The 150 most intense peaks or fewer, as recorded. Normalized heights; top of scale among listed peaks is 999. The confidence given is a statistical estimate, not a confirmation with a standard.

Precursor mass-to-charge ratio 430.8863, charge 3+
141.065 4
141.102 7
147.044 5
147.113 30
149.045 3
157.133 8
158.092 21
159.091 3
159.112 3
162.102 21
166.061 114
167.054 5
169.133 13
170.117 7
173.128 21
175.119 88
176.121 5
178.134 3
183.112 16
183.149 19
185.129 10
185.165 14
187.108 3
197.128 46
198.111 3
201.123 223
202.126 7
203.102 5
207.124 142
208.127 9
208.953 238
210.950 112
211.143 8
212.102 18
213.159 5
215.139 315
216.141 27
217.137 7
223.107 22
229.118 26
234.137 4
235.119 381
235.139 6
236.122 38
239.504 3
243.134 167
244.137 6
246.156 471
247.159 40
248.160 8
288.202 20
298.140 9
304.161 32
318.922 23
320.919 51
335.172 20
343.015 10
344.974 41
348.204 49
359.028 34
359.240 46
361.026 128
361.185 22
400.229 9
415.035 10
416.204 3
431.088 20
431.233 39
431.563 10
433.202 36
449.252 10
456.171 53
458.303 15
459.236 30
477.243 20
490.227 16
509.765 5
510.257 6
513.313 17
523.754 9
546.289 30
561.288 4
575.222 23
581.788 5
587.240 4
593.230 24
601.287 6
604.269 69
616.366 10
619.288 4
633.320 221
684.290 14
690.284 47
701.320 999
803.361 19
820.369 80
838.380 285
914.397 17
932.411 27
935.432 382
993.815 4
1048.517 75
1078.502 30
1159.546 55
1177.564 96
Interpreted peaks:
175.12  y1 +R
246.16  y2 +A
361.19  y3 +D
490.23  y4 +E
604.27  y5 +N
701.32  y6 +P
838.38  y7 +H
935.43  y8 +P
1048.52  y9 +L
1177.56  y10 +E
243.13  b2 +IE
158.09  y1-NH3
587.24  y5-NH3
684.29  y6-NH3
820.37  y7-H2O
1159.55  y10-H2O
215.14  a2
183.15  internal LP-CO
207.12  internal PH-CO
211.14  internal LP
212.10  internal PN
235.12  internal PH
348.20  internal LPH
456.17  internal PNED
477.24  internal ELPH
690.28  internal PHPNED
176.12  y1 iso1
208.13  internal PH-CO iso1
216.14  a2 iso1
236.12  internal PH iso1
244.14  b2 iso1
247.16  y2 iso1
248.16  y2 iso2
Best candidate: IELPHPNEDAR
Conf.: 0.99
Modifications: none | Calculated monoisotopic mass: 1289.6364 Da | Explained intensity: 66% | Bond coverage: 10 of 10 | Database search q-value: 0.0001 | Source protein: 26S protease regulatory subunit 6A (rpt-5, O76371) | Organism: Caenorhabditis elegans | Order not shown by the fragments: none

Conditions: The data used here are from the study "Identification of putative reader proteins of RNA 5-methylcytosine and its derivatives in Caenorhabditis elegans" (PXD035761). The sample comes from Caenorhabditis elegans. Conditions of this sample: material: whole worm lysate, RNA bait pulldown; time: gravid adult; medium: NGM plates with E. coli HB101. Digestion of the proteins employed trypsin. MS used: Q Exactive. Fragments with a clear isotope pattern were recalculated as singly charged ions.